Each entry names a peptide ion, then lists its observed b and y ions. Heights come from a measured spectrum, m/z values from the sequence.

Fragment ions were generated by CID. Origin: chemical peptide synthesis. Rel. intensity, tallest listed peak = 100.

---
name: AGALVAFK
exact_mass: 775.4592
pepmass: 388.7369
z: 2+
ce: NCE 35
mass: [129.066,147.113,200.103,232.647,289.189,294.181,313.187,324.708,353.218,365.218,412.255,464.287,483.293,577.371,630.361,648.408,705.429]
relInt: [27,11,29,2,2,19,40,25,10,57,29,100,15,58,11,65,30]
assignment: ["b2","y1","b3","y4(2+)","y5(2+)","y2","b4","y6(2+)","y7(2+)","y3","b5","y4","b6","y5","b7","y6","y7"]

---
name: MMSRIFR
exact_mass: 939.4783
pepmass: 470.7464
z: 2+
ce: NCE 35
mass: [175.119,263.088,296.190,310.156,322.187,339.706,350.120,383.691,405.226,435.271,506.221,591.373,619.305,678.405,766.374,809.445]
relInt: [79,23,7,2,30,30,9,16,23,65,30,12,28,14,100,5]
assignment: ["y1","b2","y4(2+)","b5(2+)","y2","y5(2+)","b3","b6(2+)","y6(2+)","y3","b4","y4","b5","y5","b6","y6"]

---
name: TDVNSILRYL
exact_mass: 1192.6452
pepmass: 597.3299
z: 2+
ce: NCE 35
mass: [217.082,295.165,316.150,430.193,439.758,450.251,451.266,489.293,531.783,546.806,564.350,630.309,677.434,743.393,764.466,878.509,899.495,977.578,1062.558]
relInt: [5,35,5,6,2,18,43,5,100,8,44,7,15,8,15,19,59,5,9]
assignment: ["b2","y2","b3","b4","y7(2+)","b8(2+)","y3","y8(2+)","b9(2+)","y9(2+)","y4","b6","y5","b7","y6","y7","b8","y8","b9"]

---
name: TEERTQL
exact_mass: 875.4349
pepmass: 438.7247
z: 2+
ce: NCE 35
mass: [132.102,231.098,260.160,309.148,360.140,361.208,373.177,388.201,516.241,517.309,617.289,646.352,745.348,775.394]
relInt: [4,49,2,2,5,5,52,5,7,12,7,100,23,3]
assignment: ["y1","b2","y2","b5(2+)","b3","y3","b6(2+)","y6(2+)","b4","y4","b5","y5","b6","y6"]

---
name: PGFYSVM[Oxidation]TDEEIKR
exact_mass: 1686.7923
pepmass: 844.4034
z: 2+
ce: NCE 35
mass: [302.150,303.214,416.298,465.213,545.341,552.245,651.314,674.383,693.832,767.366,789.410,795.877,798.349,890.458,1014.424,1037.493,1136.562,1223.594,1272.509,1385.593,1386.657,1513.688]
relInt: [27,13,20,27,20,20,13,100,27,33,33,33,13,67,53,93,47,87,13,13,27,20]
assignment: ["b3","y2","y3","b4","y4","b5","b6","y5","y11(2+)","y12(2+)","y6","y13(2+)","b7","y7","b9","y8","y9","y10","b11","b12","y11","b13"]

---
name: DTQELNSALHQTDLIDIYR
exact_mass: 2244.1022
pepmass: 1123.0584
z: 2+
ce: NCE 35
mass: [338.182,451.266,474.183,555.265,566.293,587.267,637.330,679.377,727.331,729.391,772.907,783.873,788.342,792.461,829.928,840.415,859.379,886.471,907.488,950.992,954.471,972.463,1008.536,1015.021,1065.545,1109.522,1136.595,1237.581,1273.654,1338.628,1386.738,1453.655,1457.775,1544.807,1566.740,1658.850,1679.823,1771.934,1794.850,1900.976,1907.935]
relInt: [3,29,4,1,17,5,2,10,2,1,4,1,4,64,6,1,5,21,15,8,6,11,37,9,54,20,29,21,100,9,47,41,23,24,8,20,19,4,24,2,9]
assignment: ["y2","y3","b4","b10(2+)","y4","b5","y10(2+)","y5","b13(2+)","y12(2+)","y13(2+)","b14(2+)","b7","y6","y14(2+)","b15(2+)","b8","y15(2+)","y7","y16(2+)","b17(2+)","b9","y8","y17(2+)","y18(2+)","b10","y9","b11","y10","b12","y11","b13","y12","y13","b14","y14","b15","y15","b16","y16","b17"]

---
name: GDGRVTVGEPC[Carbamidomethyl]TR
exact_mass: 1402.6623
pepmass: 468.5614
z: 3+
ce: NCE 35
mass: [173.056,267.129,276.167,293.651,343.185,360.161,371.696,386.178,409.695,436.197,460.219,485.247,533.250,564.759,586.294,587.803,615.283,616.314,662.293,685.363,719.314,742.384,818.383,871.427]
relInt: [3,72,3,2,10,7,4,3,7,64,2,6,100,5,6,5,1,5,5,19,19,4,2,20]
assignment: ["b2","y4(2+)","y2","b6(2+)","b7(2+)","y6(2+)","b8(2+)","b4","y7(2+)","y3","y8(2+)","b5","y4","b11(2+)","b6","y10(2+)","b12(2+)","y11(2+)","y5","b7","y6","b8","y7","b9"]

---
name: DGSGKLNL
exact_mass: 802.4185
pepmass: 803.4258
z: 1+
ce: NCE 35
mass: [260.088,317.109,445.204,487.324,544.345,558.288,631.377,672.331,688.399]
relInt: [1,3,29,6,13,90,9,55,100]
assignment: ["b3","b4","b5","y4","y5","b6","y6","b7","y7"]

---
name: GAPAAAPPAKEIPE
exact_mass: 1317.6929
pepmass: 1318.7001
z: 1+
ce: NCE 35
mass: [536.283,704.373,783.425,832.468,880.477,951.515,961.510,1022.552,1074.594,1171.647,1190.642]
relInt: [1,5,2,2,65,6,15,2,100,3,20]
assignment: ["b7","b9","y7","b10","y8","y9","b11","y10","b12","b13","y12"]

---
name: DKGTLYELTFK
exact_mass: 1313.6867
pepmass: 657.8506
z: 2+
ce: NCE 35
mass: [244.129,294.181,301.151,395.229,400.713,402.198,508.313,515.282,600.337,637.356,678.346,800.419,807.388,913.503,920.472,1014.551,1021.520,1071.572,1168.589]
relInt: [8,7,3,9,1,4,13,9,67,16,5,48,7,35,6,18,6,100,6]
assignment: ["b2","y2","b3","y3","y6(2+)","b4","y4","b5","y10(2+)","y5","b6","y6","b7","y7","b8","y8","b9","y9","b10"]

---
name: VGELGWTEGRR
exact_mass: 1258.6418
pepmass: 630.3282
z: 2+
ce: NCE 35
mass: [286.140,388.242,399.224,402.709,431.220,456.245,487.762,517.284,543.272,552.283,580.794,618.332,642.325,743.372,804.411,861.433,872.415,974.517,1085.537,1103.559]
relInt: [10,17,4,4,8,2,100,4,5,8,11,5,4,1,2,7,4,2,25,18]
assignment: ["b3","y3","b4","y6(2+)","y7(2+)","b5","y8(2+)","y4","b10(2+)","y9(2+)","y10(2+)","y5","b6","b7","y6","y7","b8","y8","b10","y9"]

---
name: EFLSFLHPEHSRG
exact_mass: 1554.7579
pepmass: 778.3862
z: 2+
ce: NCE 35
mass: [277.118,319.172,390.202,410.196,456.231,477.234,540.273,583.789,585.274,624.303,640.331,662.820,682.327,713.865,737.387,740.870,819.386,874.446,932.470,971.499,1079.538,1100.541,1166.570,1237.600,1279.654]
relInt: [3,3,2,2,11,2,4,11,5,3,13,2,100,6,7,16,53,33,17,1,7,5,7,3,1]
assignment: ["b2","y3","b3","y7(2+)","y4","b4","y9(2+)","y10(2+)","y5","b5","y11(2+)","b11(2+)","y6","y12(2+)","b6","b12(2+)","y7","b7","y8","b8","y9","b9","y10","b10","y11"]

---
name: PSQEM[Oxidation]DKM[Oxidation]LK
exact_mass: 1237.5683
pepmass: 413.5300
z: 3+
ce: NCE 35
mass: [147.113,185.092,268.167,313.151,399.198,407.232,442.193,463.720,490.197,527.749,535.327,546.739,571.265,704.256]
relInt: [4,4,4,4,8,27,4,6,2,10,4,4,100,2]
assignment: ["y1","b2","y4(2+)","b3","y6(2+)","y3","b4","y7(2+)","b8(2+)","y8(2+)","y4","b9(2+)","y9(2+)","b6"]

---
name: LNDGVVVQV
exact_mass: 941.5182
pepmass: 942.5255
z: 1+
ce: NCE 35
mass: [343.161,345.213,444.282,499.251,543.350,598.320,600.372,697.388,715.398,825.446,829.441]
relInt: [8,4,14,12,3,47,3,87,6,100,3]
assignment: ["b3","y3","y4","b5","y5","b6","y6","b7","y7","b8","y8"]